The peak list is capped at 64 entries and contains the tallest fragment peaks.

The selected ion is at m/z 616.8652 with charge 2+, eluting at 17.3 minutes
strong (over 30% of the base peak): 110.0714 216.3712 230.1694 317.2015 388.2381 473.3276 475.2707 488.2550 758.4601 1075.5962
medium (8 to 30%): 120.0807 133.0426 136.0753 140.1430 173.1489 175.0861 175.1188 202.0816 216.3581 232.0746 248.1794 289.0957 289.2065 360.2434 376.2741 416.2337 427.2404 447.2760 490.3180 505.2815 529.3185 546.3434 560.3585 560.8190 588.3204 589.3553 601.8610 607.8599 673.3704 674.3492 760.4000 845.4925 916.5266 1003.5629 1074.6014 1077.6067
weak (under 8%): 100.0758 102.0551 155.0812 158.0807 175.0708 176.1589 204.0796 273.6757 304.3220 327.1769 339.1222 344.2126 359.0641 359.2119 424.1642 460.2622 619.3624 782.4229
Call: [+229.1629]-SASPTSPK[+229.1629] [0.98]
PTMs: a TMT 6/10/11-plex tag on the N-terminus and a TMT 6/10/11-plex tag on K8; Molecular formula: C48[13C]8H95N11[15N]2O17; Bonds covered: 6 of 7; From protein: Immunoglobulin alpha-2 heavy chain (P0DOX2); Species: Homo sapiens; Precursor neutral mass: 1231.716 Da
Fragment annotation: 230.1694 -> whole tag, 289.2065 -> a(1), 317.2015 -> b(1), 360.2434 -> a(2), 376.2741 -> y(1), 388.2381 -> b(2), 447.2760 -> a(3), 473.3276 -> y(2), 475.2707 -> b(3), 560.3585 -> y(3), 607.8599 -> parent-H2O++, 673.3704 -> b(5), 758.4601 -> y(5), 760.4000 -> b(6), 845.4925 -> y(6), 916.5266 -> y(7)

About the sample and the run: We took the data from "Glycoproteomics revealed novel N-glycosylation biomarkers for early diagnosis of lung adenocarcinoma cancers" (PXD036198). organism=Homo sapiens. Recorded for this sample: material: blood plasma; extract: HILIC-enriched N-glycopeptides, deglycosylated with PNGase F; mixed groups: stage I lung adenocarcinoma and healthy controls. The proteins underwent trypsin digestion. Setup: Q Exactive HF, HCD.